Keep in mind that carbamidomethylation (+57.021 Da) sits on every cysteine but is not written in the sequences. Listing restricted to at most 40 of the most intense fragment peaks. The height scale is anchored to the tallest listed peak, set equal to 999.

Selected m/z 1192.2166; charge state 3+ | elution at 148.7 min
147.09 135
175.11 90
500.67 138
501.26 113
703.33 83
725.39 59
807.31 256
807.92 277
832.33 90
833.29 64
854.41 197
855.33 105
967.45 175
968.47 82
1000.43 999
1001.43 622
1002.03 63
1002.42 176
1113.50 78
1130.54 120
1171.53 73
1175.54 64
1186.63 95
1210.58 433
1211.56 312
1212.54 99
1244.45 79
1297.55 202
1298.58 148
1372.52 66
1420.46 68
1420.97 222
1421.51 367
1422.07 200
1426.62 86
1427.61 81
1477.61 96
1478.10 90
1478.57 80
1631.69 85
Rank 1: IPQDSIAEIYNQWEEQGM(ox)ESPLPAEDDNAIR 0.90
PTMs: oxidation on M18
Formula: C153H232N40O57S
Calculated monoisotopic mass: 3573.6206 Da
Error: +2.1 ppm
Intensity explained: 54%
Backbone bonds with an ion: 12 of 30
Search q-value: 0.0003
Taxon: Mus musculus
Stretches of unproven order: I1-A7, Q12-M18, P21-L22, P23-A24, D26-I30
Fragment annotation: 175.11 is y1; 500.67 is y9++; 703.33 is y6; 725.39 is b7; 807.31 is y15-NH3++ or y15-H2O++; 832.33 is y7; 854.41 is b8; 855.33 is b8 isotope; 967.45 is b9; 968.47 is b9 isotope; 1000.43 is y9; 1130.54 is b10; 1210.58 is y11; 1211.56 is y11 isotope; 1244.45 is b11; 1297.55 is y12; 1298.58 is y12 isotope; 1426.62 is y13; 1427.61 is y13 isotope

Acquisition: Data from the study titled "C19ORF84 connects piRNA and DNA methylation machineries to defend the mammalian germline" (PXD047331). Source organism: Mus musculus. The protease used was trypsin. Tandem mass spectra were obtained on Orbitrap Fusion Lumos by means of HCD fragmentation. Fragments were measured at unit resolution, so match them within 0.5 m/z.